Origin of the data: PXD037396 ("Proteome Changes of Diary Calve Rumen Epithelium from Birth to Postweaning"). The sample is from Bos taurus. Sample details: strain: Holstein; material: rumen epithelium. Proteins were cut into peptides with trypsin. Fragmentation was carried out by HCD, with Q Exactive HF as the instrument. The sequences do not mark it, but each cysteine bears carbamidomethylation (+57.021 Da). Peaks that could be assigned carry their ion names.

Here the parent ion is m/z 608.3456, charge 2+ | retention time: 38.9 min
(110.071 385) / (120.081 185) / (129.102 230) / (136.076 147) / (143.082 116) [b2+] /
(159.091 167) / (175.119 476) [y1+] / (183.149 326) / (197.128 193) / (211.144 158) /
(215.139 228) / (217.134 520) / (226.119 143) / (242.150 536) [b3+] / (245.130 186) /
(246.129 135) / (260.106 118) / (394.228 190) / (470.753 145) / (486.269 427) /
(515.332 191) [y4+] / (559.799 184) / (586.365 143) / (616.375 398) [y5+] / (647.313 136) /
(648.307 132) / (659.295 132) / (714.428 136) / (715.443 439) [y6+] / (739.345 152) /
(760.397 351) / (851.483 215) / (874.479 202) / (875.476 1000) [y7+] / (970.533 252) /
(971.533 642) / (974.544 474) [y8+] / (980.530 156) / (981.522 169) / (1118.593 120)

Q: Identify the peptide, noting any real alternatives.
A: AAVVCVTLLNR
Match confidence: 99%

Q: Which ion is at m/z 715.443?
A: Ion: y6+. m/z: 715.443. Corresponds to the last 6 residues (VTLLNR), charge 1+.